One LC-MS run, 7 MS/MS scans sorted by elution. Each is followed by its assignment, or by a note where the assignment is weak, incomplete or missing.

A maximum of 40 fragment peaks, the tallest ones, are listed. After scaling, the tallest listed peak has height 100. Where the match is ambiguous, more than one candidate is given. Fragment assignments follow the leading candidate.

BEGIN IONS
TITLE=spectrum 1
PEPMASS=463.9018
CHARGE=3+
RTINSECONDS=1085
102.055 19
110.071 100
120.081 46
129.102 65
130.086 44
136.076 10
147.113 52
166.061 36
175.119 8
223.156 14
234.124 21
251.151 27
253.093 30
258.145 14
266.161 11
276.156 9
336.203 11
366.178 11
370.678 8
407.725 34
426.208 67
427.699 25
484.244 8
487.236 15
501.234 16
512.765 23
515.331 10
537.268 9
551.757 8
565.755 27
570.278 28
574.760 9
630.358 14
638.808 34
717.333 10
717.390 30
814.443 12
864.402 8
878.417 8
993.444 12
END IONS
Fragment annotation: 147.113 is y1 | 276.156 is y2 | 537.268 is y4 | 512.765 is y7^2 | 570.278 is y8^2 | 638.808 is y9^2 | 426.208 is y9^3 | 251.151 is b2 | 366.178 is b3 | 484.244 is b7^2 | 129.102 is y1-H2O | 130.086 is y1-NH3 | 258.145 is y2-H2O | 223.156 is a2 | 253.093 is int(HD) | 102.055 is E immonium | 110.071 is H immonium | 120.081 is F immonium
Top candidate: IHDIRW[Dioxidation]NFEK (confidence 85%)
Calculated mass: 1388.6837 Da | Neutral mass: 1388.684 Da | Residues the ladder does not order: I4-W6

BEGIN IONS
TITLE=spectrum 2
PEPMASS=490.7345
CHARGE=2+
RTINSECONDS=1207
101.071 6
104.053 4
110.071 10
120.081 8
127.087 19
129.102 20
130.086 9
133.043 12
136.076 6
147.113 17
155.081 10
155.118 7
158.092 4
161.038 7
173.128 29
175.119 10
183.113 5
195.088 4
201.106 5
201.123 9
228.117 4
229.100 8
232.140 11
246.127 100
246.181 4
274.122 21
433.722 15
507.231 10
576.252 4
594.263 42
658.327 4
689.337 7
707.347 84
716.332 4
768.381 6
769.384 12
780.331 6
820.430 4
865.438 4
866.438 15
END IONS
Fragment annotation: 175.119 is y1 | 232.140 is y2 | 507.231 is y4 | 594.263 is y5 | 707.347 is y6 | 820.430 is y7 | 274.122 is b2 | 158.092 is y1-NH3 | 576.252 is y5-H2O | 689.337 is y6-H2O | 133.043 is a1 | 246.127 is a2 | 173.128 is int(IS-CO) | 183.113 is int(IS-H2O) | 201.123 is int(IS)
Top candidate: C[Carbamidomethyl]IISGW[Dioxidation]GR (confidence 90%)
Calculated mass: 979.4546 Da | Neutral mass: 979.454 Da | Residues the ladder does not order: G5-W6

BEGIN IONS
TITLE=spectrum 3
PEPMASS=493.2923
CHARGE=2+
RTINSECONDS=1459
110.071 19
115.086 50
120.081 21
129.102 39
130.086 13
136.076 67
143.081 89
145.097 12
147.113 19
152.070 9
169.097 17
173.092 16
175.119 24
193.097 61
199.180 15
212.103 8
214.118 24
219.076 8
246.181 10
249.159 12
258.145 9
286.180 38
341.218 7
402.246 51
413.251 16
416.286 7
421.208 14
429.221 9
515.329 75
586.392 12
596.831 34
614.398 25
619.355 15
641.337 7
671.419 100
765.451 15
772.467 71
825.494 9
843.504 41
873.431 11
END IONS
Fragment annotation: 175.119 is y1 | 402.246 is y4 | 515.329 is y5 | 614.398 is y6 | 671.419 is y7 | 772.467 is y8 | 843.504 is y9 | 143.081 is b2 | 214.118 is b3 | 825.494 is y9-H2O | 413.251 is y9-H2O^2 | 115.086 is a2 | 145.097 is int(AT-CO) | 173.092 is int(AT) | 258.145 is int(TGV) | 341.218 is int(IGGI)
Top candidate: AAATGVIGGIR (confidence 99%)
Calculated mass: 984.5716 Da | Neutral mass: 984.570 Da | Residues the ladder does not order: G8-I10

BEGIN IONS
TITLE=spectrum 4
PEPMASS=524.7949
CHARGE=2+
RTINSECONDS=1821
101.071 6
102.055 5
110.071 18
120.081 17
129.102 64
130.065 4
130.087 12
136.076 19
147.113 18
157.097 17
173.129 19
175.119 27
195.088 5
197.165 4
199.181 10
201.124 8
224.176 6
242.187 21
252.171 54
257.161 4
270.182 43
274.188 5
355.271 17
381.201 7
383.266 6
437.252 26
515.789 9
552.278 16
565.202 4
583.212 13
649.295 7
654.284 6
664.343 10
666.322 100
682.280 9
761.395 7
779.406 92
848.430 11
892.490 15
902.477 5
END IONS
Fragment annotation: 175.119 is y1 | 274.188 is y2 | 437.252 is y3 | 552.278 is y4 | 666.322 is y5 | 779.406 is y6 | 892.490 is y7 | 157.097 is b1 | 270.182 is b2 | 383.266 is b3 | 257.161 is y2-NH3 | 649.295 is y5-NH3 | 761.395 is y6-H2O | 381.201 is y6-H2O^2 | 252.171 is b2-H2O | 129.102 is a1 | 242.187 is a2 | 355.271 is a3 | 515.789 is parent-H2O^2 | 136.076 is Y immonium
Top candidate: [Formyl]-KLINDYVR (confidence 65%) or K[Formyl]LINDYVR (confidence 20%)
Localization is not certain.
Neutral mass: 1047.575 Da

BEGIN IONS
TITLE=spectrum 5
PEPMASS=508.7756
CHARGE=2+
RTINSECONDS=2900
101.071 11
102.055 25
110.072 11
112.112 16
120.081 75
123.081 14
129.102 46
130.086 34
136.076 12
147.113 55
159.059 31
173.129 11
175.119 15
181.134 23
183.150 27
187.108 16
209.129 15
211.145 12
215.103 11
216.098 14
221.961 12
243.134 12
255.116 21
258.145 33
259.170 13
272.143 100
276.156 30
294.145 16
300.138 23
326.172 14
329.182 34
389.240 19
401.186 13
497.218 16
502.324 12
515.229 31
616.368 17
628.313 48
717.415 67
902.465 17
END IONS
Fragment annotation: 147.113 is y1 | 276.156 is y2 | 389.240 is y3 | 502.324 is y4 | 616.368 is y5 | 717.415 is y6 | 300.138 is b2 | 401.186 is b3 | 515.229 is b4 | 628.313 is b5 | 129.102 is y1-H2O | 130.086 is y1-NH3 | 258.145 is y2-H2O | 497.218 is b4-H2O | 159.059 is a1 | 272.143 is a2 | 216.098 is int(TN) | 243.134 is int(IE) | 329.182 is int(LTN) | 102.055 is E immonium
Top candidate: [Delta:H(2)C(2)]-C[Carbamidomethyl]LTNLIEK (confidence 90%)
Calculated mass: 1015.5372 Da | Neutral mass: 1015.537 Da | Residues the ladder does not order: C1-L2

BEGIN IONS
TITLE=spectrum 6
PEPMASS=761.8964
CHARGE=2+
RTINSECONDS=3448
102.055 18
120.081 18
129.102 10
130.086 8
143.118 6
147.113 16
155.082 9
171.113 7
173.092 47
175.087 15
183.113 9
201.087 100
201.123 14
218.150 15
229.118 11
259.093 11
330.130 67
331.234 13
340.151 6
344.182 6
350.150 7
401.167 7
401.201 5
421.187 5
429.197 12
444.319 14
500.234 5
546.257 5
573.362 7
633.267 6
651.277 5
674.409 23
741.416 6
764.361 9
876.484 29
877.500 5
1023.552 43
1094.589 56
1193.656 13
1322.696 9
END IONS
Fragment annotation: 147.113 is y1 | 218.150 is y2 | 331.234 is y3 | 444.319 is y4 | 573.362 is y5 | 674.409 is y6 | 876.484 is y7 | 1023.552 is y8 | 1094.589 is y9 | 1193.656 is y10 | 1322.696 is y11 | 201.087 is b2 | 330.130 is b3 | 429.197 is b4 | 500.234 is b5 | 129.102 is y1-H2O | 130.086 is y1-NH3 | 201.123 is y2-NH3 | 173.092 is a2 | 401.201 is a4 | 143.118 is int(VA-CO) | 171.113 is int(VA) | 229.118 is int(EV) | 259.093 is int(EE) | 344.182 is int(TEL) | 350.150 is int(FW[Oxidation]) | 421.187 is int(AFW[Oxidation]) | 546.257 is int(W[Oxidation]TEL) | 102.055 is E immonium | 120.081 is F immonium
Top candidate: AEEVAFW[Oxidation]TELLAK (confidence 90%)
Calculated mass: 1521.7715 Da | Neutral mass: 1521.778 Da | Residues the ladder does not order: A1-E2

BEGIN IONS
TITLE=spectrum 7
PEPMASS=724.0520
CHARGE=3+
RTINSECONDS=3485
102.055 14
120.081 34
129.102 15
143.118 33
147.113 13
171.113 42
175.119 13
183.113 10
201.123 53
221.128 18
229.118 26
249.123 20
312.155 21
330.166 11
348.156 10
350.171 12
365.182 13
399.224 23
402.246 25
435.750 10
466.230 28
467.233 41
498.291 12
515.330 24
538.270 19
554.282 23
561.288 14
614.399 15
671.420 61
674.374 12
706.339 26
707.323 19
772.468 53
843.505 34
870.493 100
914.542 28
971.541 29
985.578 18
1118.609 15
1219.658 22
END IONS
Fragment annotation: nothing assigned
Top candidate: not identified
Neutral mass: 2169.134 Da

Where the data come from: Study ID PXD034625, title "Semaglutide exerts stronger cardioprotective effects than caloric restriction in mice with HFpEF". The specimen is from Mus musculus. Digested with trypsin. Fragmentation: HCD.